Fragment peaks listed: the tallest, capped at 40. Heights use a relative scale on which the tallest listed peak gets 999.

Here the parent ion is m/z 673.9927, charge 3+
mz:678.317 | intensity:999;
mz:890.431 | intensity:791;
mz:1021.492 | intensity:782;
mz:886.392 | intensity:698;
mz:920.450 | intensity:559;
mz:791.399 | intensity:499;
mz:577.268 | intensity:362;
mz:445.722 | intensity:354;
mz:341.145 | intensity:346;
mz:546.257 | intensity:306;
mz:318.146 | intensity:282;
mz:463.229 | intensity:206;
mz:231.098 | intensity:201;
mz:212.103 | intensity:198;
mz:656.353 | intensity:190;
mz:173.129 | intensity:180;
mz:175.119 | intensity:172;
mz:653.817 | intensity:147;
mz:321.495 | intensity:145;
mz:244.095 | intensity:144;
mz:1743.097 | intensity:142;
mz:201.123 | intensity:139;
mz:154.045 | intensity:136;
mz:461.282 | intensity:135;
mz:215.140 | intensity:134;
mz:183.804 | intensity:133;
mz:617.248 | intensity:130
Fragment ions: y(1) = 175.119, y(4) = 463.229, y(5) = 577.268, y(6) = 678.317, y(7) = 791.399, y(8) = 920.450, y(9) = 1021.492, b(2) = 318.146, b(4) = 546.257, b(7) = 886.392, internal PN = 212.103, internal IT = 215.140, internal TE = 231.098, internal NE = 244.095, internal PNE = 341.145
Plausible peptides:
* VW[Dioxidation]LDPNEITEITNSNSR 90%
Elemental formula: C85H134N24O33; Theoretical neutral mass: 2018.9545 Da; Cleavages seen: 10 of 16; Observed mass: 2018.956 Da; Order taken from the database: V1-W2, L3-D4, P5-E7, S14-S16

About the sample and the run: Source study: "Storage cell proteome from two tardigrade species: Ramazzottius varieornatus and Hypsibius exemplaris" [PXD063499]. Species in the dataset: Ramazzottius varieornatus and Hypsibius exemplaris. The protein sample was treated with trypsin for digestion. Instrument and fragmentation method: Orbitrap Exploris 480, HCD.